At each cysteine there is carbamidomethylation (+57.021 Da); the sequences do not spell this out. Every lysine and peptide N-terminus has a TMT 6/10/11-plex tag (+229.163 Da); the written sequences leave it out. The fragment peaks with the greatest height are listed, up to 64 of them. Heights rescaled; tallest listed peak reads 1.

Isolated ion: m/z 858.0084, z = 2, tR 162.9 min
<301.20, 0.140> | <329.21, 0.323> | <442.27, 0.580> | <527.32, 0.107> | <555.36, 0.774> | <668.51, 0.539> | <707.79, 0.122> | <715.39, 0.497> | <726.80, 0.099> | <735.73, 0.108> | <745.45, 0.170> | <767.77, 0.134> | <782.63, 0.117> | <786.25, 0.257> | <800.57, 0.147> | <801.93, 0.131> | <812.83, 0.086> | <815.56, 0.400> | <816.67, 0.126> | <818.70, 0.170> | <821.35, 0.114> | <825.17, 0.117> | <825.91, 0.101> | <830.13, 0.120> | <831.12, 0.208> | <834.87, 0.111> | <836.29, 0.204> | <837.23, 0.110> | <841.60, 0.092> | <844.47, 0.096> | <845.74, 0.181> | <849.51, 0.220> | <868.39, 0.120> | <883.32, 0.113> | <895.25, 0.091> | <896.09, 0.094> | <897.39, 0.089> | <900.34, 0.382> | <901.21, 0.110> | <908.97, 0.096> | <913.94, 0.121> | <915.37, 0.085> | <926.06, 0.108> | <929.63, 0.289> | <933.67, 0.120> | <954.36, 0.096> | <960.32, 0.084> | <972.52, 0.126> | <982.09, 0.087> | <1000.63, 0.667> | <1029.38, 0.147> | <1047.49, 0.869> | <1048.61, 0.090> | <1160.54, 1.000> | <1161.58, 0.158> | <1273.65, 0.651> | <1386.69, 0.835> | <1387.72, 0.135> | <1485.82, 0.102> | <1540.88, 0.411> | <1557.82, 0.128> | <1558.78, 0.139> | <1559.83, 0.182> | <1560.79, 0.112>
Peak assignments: {"715.39": "y6", "786.25": "y7 +A", "900.34": "y8 +N", "1047.49": "y9 +F", "1160.54": "y10 +I", "1273.65": "y11 +I", "1386.69": "y12 +L", "329.21": "b1 +V", "442.27": "b2 +L", "555.36": "b3 +I", "668.51": "b4 +I", "815.56": "b5 +F", "929.63": "b6 +N", "1000.63": "b7 +A", "1540.88": "b12", "301.20": "a1", "527.32": "a3", "816.67": "b5 M+1", "901.21": "y8 M+1", "1048.61": "y9 M+1", "1161.58": "y10 M+1", "1387.72": "y12 M+1"}
Leading candidate: VLIIFNAPSLQDR [99%]
Mods: only the fixed ones | Chemical formula: C76[13C]4H132N19[15N]O21 | Precursor error: +2.4 ppm | Cleavages seen: 8 of 12

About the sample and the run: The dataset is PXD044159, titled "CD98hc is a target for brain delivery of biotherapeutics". Sampled organism(s): Homo sapiens. Digested with trypsin. Fragmentation by CID; spectra measured on Orbitrap Fusion. Fragments were measured at unit resolution, so match them within 0.5 m/z.